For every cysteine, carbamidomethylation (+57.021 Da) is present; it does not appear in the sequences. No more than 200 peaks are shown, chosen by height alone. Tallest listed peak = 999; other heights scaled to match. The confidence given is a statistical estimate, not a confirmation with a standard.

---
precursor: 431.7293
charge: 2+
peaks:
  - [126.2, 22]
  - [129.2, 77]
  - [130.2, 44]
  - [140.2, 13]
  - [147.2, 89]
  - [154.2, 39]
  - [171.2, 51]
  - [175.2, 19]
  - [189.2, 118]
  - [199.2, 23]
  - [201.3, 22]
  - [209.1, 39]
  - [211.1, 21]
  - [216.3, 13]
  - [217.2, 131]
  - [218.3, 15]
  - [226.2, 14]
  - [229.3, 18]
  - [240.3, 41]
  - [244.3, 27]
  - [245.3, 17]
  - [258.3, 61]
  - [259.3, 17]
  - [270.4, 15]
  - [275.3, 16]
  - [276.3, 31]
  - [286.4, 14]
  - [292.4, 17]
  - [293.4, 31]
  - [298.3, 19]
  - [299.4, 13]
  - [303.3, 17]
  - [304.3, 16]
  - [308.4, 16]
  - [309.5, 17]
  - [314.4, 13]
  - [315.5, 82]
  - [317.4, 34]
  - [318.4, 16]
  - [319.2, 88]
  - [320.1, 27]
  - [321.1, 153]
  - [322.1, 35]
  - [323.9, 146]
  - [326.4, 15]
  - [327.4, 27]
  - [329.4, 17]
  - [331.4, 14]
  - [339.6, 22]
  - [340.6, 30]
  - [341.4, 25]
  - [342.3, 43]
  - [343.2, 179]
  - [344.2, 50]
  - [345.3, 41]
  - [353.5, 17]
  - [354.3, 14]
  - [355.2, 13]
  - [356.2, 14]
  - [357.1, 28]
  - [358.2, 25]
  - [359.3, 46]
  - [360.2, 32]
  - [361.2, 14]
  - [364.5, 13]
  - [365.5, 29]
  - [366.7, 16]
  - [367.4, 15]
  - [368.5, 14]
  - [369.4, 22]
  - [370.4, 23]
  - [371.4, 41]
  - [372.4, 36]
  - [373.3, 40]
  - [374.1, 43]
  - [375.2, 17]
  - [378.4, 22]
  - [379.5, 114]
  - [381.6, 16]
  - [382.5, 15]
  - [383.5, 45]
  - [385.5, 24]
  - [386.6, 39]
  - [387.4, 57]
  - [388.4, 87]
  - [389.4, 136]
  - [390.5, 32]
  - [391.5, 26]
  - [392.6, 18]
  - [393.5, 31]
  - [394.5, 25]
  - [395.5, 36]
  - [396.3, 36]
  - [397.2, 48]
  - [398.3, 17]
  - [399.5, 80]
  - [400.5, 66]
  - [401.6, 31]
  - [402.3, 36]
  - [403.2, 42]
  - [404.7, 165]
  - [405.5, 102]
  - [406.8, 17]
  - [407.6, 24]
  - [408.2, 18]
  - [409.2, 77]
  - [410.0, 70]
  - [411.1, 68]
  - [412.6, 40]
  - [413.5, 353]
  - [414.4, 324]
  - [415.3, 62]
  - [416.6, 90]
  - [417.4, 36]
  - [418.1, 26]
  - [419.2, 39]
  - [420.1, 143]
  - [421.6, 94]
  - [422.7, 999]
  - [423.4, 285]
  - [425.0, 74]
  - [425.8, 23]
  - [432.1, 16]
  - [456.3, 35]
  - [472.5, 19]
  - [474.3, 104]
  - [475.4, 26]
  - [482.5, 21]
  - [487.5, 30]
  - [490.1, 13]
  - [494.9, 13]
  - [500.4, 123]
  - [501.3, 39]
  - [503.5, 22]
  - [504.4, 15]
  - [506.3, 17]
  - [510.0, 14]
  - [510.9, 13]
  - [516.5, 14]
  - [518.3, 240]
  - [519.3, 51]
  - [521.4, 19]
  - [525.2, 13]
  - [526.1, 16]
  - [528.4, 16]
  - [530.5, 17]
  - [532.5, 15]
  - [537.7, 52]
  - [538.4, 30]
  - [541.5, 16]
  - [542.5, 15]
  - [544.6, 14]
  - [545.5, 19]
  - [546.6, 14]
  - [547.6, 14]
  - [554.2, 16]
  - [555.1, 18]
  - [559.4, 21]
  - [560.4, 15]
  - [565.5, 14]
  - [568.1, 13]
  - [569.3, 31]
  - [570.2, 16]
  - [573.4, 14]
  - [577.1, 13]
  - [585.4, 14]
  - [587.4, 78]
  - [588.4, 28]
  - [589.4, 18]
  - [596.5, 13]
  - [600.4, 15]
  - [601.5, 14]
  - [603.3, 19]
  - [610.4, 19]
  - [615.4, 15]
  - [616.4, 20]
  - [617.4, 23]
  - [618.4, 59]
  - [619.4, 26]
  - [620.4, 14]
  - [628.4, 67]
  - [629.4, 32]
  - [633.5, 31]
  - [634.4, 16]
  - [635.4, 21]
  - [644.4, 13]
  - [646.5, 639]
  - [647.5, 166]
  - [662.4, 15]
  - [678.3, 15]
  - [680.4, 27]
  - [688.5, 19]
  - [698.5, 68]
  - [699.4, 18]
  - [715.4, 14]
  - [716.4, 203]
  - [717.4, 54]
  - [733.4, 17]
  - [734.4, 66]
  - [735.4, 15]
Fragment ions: 147.2 [y1]; 189.2 [a2]; 199.2 [b2-H2O]; 217.2 [b2]; 258.3 [y2-H2O]; 276.3 [y2]; 323.9 [y5^2]; 389.4 [y3]; 390.5 [y3 isotope]; 422.7 [prec-H2O^2]; 456.3 [b4-H2O]; 474.3 [b4]; 475.4 [b4 isotope]; 500.4 [y4-H2O]; 518.3 [y4]; 519.3 [y4 isotope]; 587.4 [b5]; 588.4 [b5 isotope]; 628.4 [y5-H2O]; 646.5 [y5]; 647.5 [y5 isotope]; 698.5 [b6-H2O]; 716.4 [b6]; 717.4 [b6 isotope]
Plausible peptides:
- ESKELEK - 0.90
Mods: none | Formula: C36H63N9O15 | Theoretical neutral mass: 861.4444 Da | Error: -0.4 ppm | Matched intensity: 36%

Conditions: The sample was taken from Magallana gigas. Sample details: material: gill mitochondria; extract: phosphoprotein-enriched mitochondrial proteins. Digestion: trypsin. The fragment scans are low resolution (about ±0.5 m/z).